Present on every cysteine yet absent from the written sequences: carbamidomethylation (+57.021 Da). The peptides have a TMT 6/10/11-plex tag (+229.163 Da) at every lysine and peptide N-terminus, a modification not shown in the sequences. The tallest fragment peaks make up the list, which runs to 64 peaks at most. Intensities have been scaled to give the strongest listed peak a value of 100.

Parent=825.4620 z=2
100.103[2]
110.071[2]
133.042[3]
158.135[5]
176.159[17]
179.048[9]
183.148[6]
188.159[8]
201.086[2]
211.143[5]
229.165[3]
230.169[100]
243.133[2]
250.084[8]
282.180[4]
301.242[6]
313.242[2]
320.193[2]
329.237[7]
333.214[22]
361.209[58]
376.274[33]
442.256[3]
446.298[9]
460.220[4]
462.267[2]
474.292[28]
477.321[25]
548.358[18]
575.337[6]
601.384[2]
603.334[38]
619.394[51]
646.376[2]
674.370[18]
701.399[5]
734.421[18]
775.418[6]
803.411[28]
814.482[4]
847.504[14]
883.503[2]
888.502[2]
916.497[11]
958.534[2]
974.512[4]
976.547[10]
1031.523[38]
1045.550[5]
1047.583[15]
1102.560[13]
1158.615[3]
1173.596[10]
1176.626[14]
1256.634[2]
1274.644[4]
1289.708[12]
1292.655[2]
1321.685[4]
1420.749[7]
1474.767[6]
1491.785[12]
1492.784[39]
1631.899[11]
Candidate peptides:
1. MIEAELDAATK: 99%
Elemental formula: C66[13C]8H126N14[15N]2O23S | Cleavages seen: 10 of 10 | Neutral mass: 1648.909 Da
What each peak is:
100.103[2] (unknown)
110.071[2] (unknown)
133.042[3] (unknown)
158.135[5] (unknown)
176.159[17] (unknown)
179.048[9] (unknown)
183.148[6] (unknown)
188.159[8] (unknown)
201.086[2] (internal EA)
211.143[5] (unknown)
229.165[3] (unknown)
230.169[100] (tag ion)
243.133[2] (internal IE)
250.084[8] (unknown)
282.180[4] (unknown)
301.242[6] (unknown)
313.242[2] (unknown)
320.193[2] (unknown)
329.237[7] (unknown)
333.214[22] (a1)
361.209[58] (b1)
376.274[33] (y1)
442.256[3] (unknown)
446.298[9] (a2)
460.220[4] (unknown)
462.267[2] (unknown)
474.292[28] (b2)
477.321[25] (y2)
548.358[18] (y3)
575.337[6] (a3)
601.384[2] (y4-H2O)
603.334[38] (b3)
619.394[51] (y4)
646.376[2] (a4)
674.370[18] (b4)
701.399[5] (unknown)
734.421[18] (y5)
775.418[6] (a5)
803.411[28] (b5)
814.482[4] (unknown)
847.504[14] (y6)
883.503[2] (unknown)
888.502[2] (a6)
916.497[11] (b6)
958.534[2] (y7-H2O)
974.512[4] (unknown)
976.547[10] (y7)
1031.523[38] (b7)
1045.550[5] (unknown)
1047.583[15] (y8)
1102.560[13] (b8)
1158.615[3] (y9-H2O)
1173.596[10] (b9)
1176.626[14] (y9)
1256.634[2] (b10-H2O)
1274.644[4] (b10)
1289.708[12] (y10)
1292.655[2] (unknown)
1321.685[4] (unknown)
1420.749[7] (unknown)
1474.767[6] (unknown)
1491.785[12] (unknown)
1492.784[39] (unknown)
1631.899[11] (unknown)

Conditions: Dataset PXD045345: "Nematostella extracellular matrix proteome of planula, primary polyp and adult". The material is from Nematostella vectensis. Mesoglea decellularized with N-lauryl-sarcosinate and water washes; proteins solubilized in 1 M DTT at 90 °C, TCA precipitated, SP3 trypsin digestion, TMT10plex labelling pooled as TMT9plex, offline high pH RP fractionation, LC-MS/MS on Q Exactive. Experimental condition: material: decellularized mesoglea (extracellular matrix). Protease for the digest: trypsin. The measurements were made on Q Exactive.